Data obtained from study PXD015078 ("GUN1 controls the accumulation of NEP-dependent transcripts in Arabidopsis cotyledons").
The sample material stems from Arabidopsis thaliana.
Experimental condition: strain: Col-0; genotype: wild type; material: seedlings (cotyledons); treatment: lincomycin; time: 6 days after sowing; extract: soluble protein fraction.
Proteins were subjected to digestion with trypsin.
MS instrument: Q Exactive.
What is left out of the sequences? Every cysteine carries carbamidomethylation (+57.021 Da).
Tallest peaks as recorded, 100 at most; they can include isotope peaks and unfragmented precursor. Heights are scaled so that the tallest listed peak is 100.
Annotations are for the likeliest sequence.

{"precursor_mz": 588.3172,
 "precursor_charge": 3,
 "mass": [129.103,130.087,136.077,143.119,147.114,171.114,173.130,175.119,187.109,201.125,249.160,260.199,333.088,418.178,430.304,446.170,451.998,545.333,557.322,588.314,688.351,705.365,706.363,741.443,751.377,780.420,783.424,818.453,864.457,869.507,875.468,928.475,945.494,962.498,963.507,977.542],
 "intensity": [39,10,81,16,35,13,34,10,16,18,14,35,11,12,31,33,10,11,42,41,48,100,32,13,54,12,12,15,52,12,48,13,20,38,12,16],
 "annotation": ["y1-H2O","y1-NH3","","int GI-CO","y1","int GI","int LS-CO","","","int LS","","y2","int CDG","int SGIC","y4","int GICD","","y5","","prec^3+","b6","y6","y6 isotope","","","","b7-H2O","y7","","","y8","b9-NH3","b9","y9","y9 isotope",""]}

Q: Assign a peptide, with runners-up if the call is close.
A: SKIETELSGICDGILK
ID confidence: 98%

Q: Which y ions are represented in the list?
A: y1, y2, y4, y5, y6, y7, y8 and y9.

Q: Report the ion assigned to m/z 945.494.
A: m/z 945.494: b9, the first 9 residues (SKIETELSG), charge 1+.